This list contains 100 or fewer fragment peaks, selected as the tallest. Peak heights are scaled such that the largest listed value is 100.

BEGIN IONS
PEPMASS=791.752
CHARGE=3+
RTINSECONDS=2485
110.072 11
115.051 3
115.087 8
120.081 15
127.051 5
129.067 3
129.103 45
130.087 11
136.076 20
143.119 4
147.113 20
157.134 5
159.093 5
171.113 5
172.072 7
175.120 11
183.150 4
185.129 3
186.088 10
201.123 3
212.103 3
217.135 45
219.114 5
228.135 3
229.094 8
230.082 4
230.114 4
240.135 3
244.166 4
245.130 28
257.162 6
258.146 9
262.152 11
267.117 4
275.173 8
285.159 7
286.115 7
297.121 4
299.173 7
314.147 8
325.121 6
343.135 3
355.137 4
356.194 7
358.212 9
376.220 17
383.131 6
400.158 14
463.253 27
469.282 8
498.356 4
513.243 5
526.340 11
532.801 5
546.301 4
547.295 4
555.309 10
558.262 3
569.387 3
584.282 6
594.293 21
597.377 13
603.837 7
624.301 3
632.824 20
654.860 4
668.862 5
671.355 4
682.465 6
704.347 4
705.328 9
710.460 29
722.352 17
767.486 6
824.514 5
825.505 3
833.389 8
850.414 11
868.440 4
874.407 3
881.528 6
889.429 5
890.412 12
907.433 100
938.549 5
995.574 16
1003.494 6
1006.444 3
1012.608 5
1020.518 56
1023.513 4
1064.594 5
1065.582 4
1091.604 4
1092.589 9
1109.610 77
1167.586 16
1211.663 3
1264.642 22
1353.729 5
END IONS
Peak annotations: y8 (907.433), b13 (1109.610), y9 (1020.518), int. PF-CO (217.135), y1-H2O (129.103), b7 (710.460), int. PF (245.130), y4 (463.253), y11 (1264.642), y5 (594.293), y1 (147.113), y11^2+ (632.824), y3 (376.220), y6 (722.352), y10 (1167.586), b12 (995.574), immonium F (120.081), b6 (597.377), y8-NH3 (890.412), y7 (850.414), b5 (526.340), y1-NH3 (130.087), b13^2+ (555.309), int. GQ (186.088), y6-NH3 (705.328), y2-NH3 (258.146), b13-NH3 (1092.589), y3-H2O (358.212), int. GGN (229.094), int. GQQ (314.147), y2 (275.173), y7-NH3 (833.389), int. IGQ (299.173), int. GN (172.072), int. GQVA (356.194), b14^2+ (603.837), int. GGGN (286.115), int. GQV (285.159), y9-NH3 (1003.494), b10 (881.528), b8 (767.486), y2-H2O (257.162), a7 (682.465), int. IG (171.113), y8-H2O (889.429), b15-NH3^2+ (668.862), int. AI-CO (157.134), b15 (1353.729), b11 (938.549), y6-H2O (704.347), int. IG-CO (143.119), int. PFLGQQ (671.355), b13-H2O^2+ (546.301), int. TQ (230.114), b13-H2O (1091.604), int. NP (212.103), int. QV (228.135), int. GG (115.051), int. AI (185.129)
Likeliest peptide: KIGQVAIGGGGGNPFLGQQMSTQK, 99%
PTMs: none
Formula: C102H169N31O32S
Theoretical neutral mass: 2372.2271 Da
Explained intensity: 79%
Bonds covered: 18 of 23
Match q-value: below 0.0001
Observed mass: 2372.234 Da

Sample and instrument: Enzyme used for proteolysis: trypsin. Frag. method: HCD.